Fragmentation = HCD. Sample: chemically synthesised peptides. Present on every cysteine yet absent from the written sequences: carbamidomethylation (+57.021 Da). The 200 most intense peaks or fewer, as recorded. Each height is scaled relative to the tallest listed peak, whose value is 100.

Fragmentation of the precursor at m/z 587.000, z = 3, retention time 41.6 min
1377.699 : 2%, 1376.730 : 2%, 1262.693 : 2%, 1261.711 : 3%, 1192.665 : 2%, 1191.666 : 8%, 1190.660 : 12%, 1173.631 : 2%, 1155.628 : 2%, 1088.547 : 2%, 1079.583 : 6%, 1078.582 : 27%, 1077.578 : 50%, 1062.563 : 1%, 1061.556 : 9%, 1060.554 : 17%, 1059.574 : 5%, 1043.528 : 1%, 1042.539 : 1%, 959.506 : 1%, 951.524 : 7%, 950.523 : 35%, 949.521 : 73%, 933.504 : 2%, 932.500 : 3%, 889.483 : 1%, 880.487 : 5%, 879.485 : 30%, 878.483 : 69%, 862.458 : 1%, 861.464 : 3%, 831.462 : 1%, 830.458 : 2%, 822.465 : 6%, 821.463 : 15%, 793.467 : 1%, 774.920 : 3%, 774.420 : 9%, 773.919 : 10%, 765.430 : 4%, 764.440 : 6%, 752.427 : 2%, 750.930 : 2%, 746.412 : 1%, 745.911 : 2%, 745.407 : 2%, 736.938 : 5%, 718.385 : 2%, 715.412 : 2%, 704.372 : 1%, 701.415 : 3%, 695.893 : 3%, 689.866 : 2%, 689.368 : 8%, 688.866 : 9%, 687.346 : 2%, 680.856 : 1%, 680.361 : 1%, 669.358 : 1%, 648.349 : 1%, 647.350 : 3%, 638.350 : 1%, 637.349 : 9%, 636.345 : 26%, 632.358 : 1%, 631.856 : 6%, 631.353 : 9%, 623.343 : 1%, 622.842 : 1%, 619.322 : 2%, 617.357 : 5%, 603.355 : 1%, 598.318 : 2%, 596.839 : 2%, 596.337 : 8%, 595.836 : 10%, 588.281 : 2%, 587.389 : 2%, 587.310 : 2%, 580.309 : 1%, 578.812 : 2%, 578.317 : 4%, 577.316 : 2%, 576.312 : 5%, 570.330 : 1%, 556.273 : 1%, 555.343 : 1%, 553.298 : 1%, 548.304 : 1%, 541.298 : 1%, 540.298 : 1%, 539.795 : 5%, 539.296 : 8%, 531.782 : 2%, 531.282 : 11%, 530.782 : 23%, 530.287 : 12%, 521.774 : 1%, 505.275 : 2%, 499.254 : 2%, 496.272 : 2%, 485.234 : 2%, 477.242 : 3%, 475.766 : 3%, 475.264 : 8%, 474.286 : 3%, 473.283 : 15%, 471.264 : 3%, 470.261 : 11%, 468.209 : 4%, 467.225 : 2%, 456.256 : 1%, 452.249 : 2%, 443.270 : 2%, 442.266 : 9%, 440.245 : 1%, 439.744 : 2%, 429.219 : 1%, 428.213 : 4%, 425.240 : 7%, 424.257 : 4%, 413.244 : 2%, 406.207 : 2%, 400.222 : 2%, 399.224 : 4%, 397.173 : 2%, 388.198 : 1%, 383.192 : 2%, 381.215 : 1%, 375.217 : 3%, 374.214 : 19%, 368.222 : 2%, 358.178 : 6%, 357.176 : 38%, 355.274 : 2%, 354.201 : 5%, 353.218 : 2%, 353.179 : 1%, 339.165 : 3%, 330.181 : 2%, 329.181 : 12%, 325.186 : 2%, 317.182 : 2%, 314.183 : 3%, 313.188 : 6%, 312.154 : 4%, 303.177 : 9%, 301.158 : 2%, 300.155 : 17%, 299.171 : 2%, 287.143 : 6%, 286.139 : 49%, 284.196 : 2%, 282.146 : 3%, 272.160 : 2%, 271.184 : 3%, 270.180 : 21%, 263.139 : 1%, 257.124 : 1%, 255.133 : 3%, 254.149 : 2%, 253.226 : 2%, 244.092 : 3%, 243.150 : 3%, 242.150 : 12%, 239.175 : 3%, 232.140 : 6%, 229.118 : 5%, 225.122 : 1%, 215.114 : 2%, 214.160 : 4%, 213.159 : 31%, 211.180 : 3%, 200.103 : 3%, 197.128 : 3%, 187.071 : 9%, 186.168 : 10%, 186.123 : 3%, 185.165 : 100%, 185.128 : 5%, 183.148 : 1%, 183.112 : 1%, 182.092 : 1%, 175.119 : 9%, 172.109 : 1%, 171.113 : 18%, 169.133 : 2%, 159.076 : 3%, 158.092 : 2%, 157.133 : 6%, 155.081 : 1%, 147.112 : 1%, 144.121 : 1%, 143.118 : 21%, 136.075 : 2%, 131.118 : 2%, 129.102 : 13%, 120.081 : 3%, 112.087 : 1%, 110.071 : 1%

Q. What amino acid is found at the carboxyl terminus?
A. R = arginine.

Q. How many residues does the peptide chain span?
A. 18 amino acid residues.

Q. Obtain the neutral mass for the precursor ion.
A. From (m/z − 1.00728) × 3 we get 1757.978 Da.

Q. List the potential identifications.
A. VLGLDALQAGGKYVAAGR
Match confidence: 99%

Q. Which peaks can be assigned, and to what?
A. 112.087 is R-NH3 immonium, 136.075 is Y immonium, 143.118 is internal LG-CO, 144.121 is internal LG-CO iso1, 157.133 is internal AL-CO, 158.092 is y1-NH3, 159.076 is internal DA-CO, 171.113 is internal LG, 172.109 is internal QA-CO, 175.119 is y1, 185.128 is internal AL, 185.165 is a2, 186.123 is internal GK, 186.168 is a2 iso1, 187.071 is internal DA, 200.103 is internal QA, 213.159 is b2, 215.114 is y2-NH3, 229.118 is internal LD, 232.140 is y2, 242.150 is internal LQ, 257.124 is internal QAG, 263.139 is internal YV, 270.180 is b3, 271.184 is b3 iso1, 284.196 is internal LGL, 286.139 is internal GLD, 287.143 is internal GLD iso1, 299.171 is internal VAAG, 300.155 is internal LDA, 301.158 is internal LDA iso1, 303.177 is y3, 313.188 is internal ALQ, 314.183 is internal AGGK, 357.176 is internal GLDA, 358.178 is internal GLDA iso1, 374.214 is y4, 375.217 is y4 iso1, 399.224 is internal LGLD, 406.207 is internal GGKY, 428.213 is internal DALQ, 429.219 is internal DALQ iso1, 439.744 is y9 2+, 440.245 is y9 2+ iso1, 456.256 is y5-NH3, 473.283 is y5, 474.286 is y5 iso1, 475.264 is y10 2+, 475.766 is y10 2+ iso1, 530.782 is y11-NH3 2+, 531.282 is y11-NH3 2+ iso1, 531.782 is y11-NH3 2+ iso2, 539.296 is y11 2+, 539.795 is y11 2+ iso1, 540.298 is y11 2+ iso2, 595.836 is y12 2+, 596.337 is y12 2+ iso1, 596.839 is y12 2+ iso2, 619.322 is y6-NH3, 622.842 is y13-NH3 2+, 623.343 is y13-NH3 2+ iso1, 631.353 is y13 2+, 631.856 is y13 2+ iso1, 632.358 is y13 2+ iso2, 636.345 is y6, 637.349 is y6 iso1, 638.350 is y6 iso2, 688.866 is y14 2+, 689.368 is y14 2+ iso1, 689.866 is y14 2+ iso2, 745.407 is y15 2+, 745.911 is y15 2+ iso1, 746.412 is y15 2+ iso2, 764.440 is y7, 773.919 is y16 2+, 774.420 is y16 2+ iso1, 774.920 is y16 2+ iso2, 821.463 is y8, 822.465 is y8 iso1, 830.458 is y17 2+, 861.464 is y9-NH3, 878.483 is y9, 879.485 is y9 iso1, 880.487 is y9 iso2, 932.500 is y10-NH3, 933.504 is y10-NH3 iso1, 949.521 is y10, 950.523 is y10 iso1, 951.524 is y10 iso2, 1060.554 is y11-NH3, 1061.556 is y11-NH3 iso1, 1062.563 is y11-NH3 iso2, 1077.578 is y11, 1078.582 is y11 iso1, 1079.583 is y11 iso2, 1173.631 is y12-NH3, 1190.660 is y12, 1191.666 is y12 iso1, 1192.665 is y12 iso2, 1376.730 is y14

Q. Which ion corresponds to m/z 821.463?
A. What appears at m/z 821.463 is y8, namely the last 8 residues (GKYVAAGR), charge 1+.

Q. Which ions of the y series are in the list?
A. y1, y2, y3, y4, y5, y6, y7, y8, y9, y10, y11, y12, y13, y14, y15, y16 and y17.

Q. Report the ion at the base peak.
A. The annotation at m/z 185.165 is a2, which stands for the first 2 residues (VL), charge 1+, minus CO.

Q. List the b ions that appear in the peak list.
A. b2 and b3.